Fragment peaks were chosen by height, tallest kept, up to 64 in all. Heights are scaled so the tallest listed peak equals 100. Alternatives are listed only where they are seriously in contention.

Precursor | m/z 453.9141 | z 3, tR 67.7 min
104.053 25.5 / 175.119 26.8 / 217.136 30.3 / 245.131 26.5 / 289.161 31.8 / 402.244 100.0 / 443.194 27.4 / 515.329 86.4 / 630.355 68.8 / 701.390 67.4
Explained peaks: imm. M (104.053); y1 (175.119); a2 (217.136); b2 (245.131); y2 (289.161); y3 (402.244); b4-H2O (443.194); y4 (515.329); y5 (630.355); y6 (701.390)
Candidate: MLESVVADLLNR
Estimated confidence: 99%
Molecular formula: C58H102N16O19S; Calculated mass: 1358.7228 Da; Cleavages seen: 7 of 11; Protein match: Vacuolar protein sorting-associated protein 13C isoform X1 (vps13c.L, A0A8J1MMF3); Precursor neutral mass: 1358.720 Da; Order not shown by the fragments: M1-L2, E3-V6

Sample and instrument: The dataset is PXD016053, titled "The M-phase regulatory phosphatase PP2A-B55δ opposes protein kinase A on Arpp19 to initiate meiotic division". Sample species: Xenopus laevis. Digestion: trypsin. Data were collected on Q Exactive Plus.